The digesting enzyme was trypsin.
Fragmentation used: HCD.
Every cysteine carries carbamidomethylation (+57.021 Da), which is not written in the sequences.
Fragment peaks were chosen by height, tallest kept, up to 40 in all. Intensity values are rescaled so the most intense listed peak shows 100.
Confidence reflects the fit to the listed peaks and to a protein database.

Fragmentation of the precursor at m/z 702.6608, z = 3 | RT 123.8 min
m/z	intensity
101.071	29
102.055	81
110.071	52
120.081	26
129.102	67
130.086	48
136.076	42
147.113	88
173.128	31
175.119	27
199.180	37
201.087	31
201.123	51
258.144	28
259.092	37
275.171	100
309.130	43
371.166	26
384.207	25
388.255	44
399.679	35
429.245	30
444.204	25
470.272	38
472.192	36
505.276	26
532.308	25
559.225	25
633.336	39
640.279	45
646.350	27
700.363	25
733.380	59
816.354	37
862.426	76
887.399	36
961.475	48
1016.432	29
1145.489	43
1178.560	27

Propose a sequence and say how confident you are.
[+43.0058]-GHAYSVTGAEEVESNGSLQK 0.99

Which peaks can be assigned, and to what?
* 147.113 = y1+
* 275.171 = y2+
* 388.255 = y3+
* 532.308 = y5+
* 646.350 = y6+
* 733.380 = y7+
* 862.426 = y8+
* 309.130 = b3+
* 472.192 = b4+
* 559.225 = b5+
* 887.399 = b9+
* 444.204 = b9++
* 1145.489 = b11+
* 129.102 = y1-H2O+
* 130.086 = y1-NH3+
* 258.144 = y2-NH3+
* 640.279 = b6-H2O+
* 371.166 = b7-H2O++
* 399.679 = b8-H2O++
* 173.128 = internal VT-CO
* 201.087 = internal AE
* 201.123 = internal VT
* 259.092 = internal EE
* 101.071 = imm. Q
* 102.055 = imm. E
* 110.071 = imm. H
* 136.076 = imm. Y

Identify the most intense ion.
m/z 275.171 is y2+: the last 2 residues (QK), charge 1+.